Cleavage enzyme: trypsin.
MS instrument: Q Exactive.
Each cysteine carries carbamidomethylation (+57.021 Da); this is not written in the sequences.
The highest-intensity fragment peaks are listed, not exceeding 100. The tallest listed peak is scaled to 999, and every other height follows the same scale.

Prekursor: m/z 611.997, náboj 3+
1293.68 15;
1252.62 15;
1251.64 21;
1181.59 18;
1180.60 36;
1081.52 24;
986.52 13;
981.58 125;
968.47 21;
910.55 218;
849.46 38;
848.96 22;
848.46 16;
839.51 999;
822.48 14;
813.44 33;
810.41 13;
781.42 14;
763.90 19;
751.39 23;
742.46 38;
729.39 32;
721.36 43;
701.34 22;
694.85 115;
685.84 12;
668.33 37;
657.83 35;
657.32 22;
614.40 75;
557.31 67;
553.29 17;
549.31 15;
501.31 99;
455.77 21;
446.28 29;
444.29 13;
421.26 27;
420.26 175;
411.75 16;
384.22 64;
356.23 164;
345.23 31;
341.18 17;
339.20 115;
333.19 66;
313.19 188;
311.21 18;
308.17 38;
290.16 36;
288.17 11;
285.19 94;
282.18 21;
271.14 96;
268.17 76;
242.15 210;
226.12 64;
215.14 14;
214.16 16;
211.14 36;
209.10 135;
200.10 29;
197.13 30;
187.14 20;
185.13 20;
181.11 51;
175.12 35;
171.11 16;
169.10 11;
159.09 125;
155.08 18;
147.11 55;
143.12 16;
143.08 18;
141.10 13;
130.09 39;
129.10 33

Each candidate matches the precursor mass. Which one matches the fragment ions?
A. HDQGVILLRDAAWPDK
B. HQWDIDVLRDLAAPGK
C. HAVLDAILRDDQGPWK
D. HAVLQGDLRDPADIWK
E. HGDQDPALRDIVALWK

Option D: HAVLQGDLRDPADIWK. Totals of matched b and y ions: 2 for A, 2 for B, 9 for C, 16 for D and 6 for E.

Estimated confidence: probable
Peaks accounted for: 129.10 -> y1-18, 130.09 -> y1-17, 147.11 -> y1, 159.09 -> immonium W, 181.11 -> a2, 209.10 -> b2, 290.16 -> b3-18, 308.17 -> b3, 333.19 -> y2, 421.26 -> b4, 446.28 -> y3, 549.31 -> b5, 553.29 -> b10^2, 557.31 -> y9^2, 685.84 -> b13-18^2, 694.85 -> b13^2, 721.36 -> b7, 729.39 -> y6, 751.39 -> b14^2, 763.90 -> y13^2, 813.44 -> y14^2, 848.96 -> y15^2, 849.46 -> y15^2+i
Further peaks fit a co-eluting peptide: AGLAAPQIGVGLR (2+), giving 175.12 -> y1, 242.15 -> b3, 313.19 -> b4, 345.23 -> y3, 384.22 -> b5, 444.29 -> y4, 501.31 -> y5, 614.40 -> y6, 742.46 -> y7, 839.51 -> y8, 910.55 -> y9, 981.58 -> y10